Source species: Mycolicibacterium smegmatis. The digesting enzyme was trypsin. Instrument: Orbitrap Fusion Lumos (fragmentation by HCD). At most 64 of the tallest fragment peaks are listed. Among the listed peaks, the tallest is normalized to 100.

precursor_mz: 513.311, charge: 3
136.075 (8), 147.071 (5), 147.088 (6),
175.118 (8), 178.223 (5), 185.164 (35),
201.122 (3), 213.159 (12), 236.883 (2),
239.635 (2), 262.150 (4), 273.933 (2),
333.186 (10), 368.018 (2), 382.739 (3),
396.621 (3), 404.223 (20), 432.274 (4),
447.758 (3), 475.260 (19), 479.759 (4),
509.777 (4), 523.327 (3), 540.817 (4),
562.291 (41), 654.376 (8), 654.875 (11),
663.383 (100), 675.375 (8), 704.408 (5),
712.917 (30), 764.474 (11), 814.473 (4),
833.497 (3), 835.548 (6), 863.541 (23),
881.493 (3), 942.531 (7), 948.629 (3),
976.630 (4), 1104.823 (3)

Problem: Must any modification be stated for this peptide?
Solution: Nope.

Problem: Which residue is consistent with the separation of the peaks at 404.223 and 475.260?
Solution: The spacing of 71.037 matches alanine (A), whose residue mass is 71.037.

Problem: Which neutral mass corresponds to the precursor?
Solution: In daltons, 1536.911, from (m/z − 1.00728) × 3.

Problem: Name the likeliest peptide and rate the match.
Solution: IVNLRPAVLSAAASR (99%)

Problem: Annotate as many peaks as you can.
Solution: y(1) 175.118; a(2) 185.164; int LS 201.122; b(2) 213.159; y(2) 262.150; y(3) 333.186; b(7)(2+) 382.739; y(4) 404.223; b(8)(2+) 432.274; y(5) 475.260; b(10)-H2O(2+) 523.327; y(11)-H2O(2+) 540.817; y(6) 562.291; y(13)-H2O(2+) 654.376; y(13)-NH3(2+) 654.875; y(13)(2+) 663.383; y(7) 675.375; y(14)-NH3(2+) 704.408; y(14)(2+) 712.917; b(7) 764.474; a(8) 835.548; b(8) 863.541; y(10) 942.531; a(9) 948.629; b(9) 976.630

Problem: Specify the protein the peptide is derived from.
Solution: Salicylate hydroxylase (MSMEG_4641, A0R165), residues 341 to 355.

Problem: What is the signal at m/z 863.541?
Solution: The ion b(8) gives the peak at m/z 863.541; it corresponds to the first 8 residues (IVNLRPAV), charge 1+.